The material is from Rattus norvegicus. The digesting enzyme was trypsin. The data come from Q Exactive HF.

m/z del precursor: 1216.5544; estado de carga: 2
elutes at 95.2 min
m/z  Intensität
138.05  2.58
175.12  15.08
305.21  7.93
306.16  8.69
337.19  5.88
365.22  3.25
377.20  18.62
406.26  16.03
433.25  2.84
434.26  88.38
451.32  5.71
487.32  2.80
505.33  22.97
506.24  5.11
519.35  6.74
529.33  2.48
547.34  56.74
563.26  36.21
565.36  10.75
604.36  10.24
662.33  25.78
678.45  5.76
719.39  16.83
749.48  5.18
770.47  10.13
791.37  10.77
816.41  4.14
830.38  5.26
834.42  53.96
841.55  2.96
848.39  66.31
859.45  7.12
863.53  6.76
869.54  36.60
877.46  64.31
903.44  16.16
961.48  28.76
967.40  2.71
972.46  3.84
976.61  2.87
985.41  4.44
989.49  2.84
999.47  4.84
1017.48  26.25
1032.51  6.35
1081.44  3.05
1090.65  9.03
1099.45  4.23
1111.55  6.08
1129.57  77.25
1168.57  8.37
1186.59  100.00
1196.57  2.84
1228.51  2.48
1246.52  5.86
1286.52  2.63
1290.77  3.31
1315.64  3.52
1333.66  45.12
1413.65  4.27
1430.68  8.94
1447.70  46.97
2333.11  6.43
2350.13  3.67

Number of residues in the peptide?
Its length is 20 residues.

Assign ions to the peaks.
175.12 (y1), 305.21 (intact tag), 306.16 (y2), 377.20 (y3), 406.26 (a1), 434.26 (b1), 506.24 (y4), 519.35 (a2), 529.33 (b2-H2O), 547.34 (b2), 563.26 (y5), 604.36 (b3), 662.33 (y6), 719.39 (b4), 791.37 (y7), 816.41 (b5-H2O), 830.38 (y8-H2O), 834.42 (b5), 848.39 (y8), 961.48 (y9), 967.40 (b6-H2O), 985.41 (b6), 1032.51 (y10), 1081.44 (b7-H2O), 1099.45 (b7), 1111.55 (y11-H2O), 1129.57 (y11), 1168.57 (y12-H2O), 1186.59 (y12), 1228.51 (b8-H2O), 1246.52 (b8), 1286.52 (b9-NH3), 1315.64 (y13-H2O), 1333.66 (y13), 1430.68 (y14-NH3), 1447.70 (y14)

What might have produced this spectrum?
(tmtpro)-ELGDDC(triox)NFGPALGEVGEAMR (good)

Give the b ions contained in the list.
b1, b2, b3, b4, b5, b6, b7 and b8.

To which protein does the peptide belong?
Endophilin-A1 (Sh3gl2, O35179), residues 103 to 122.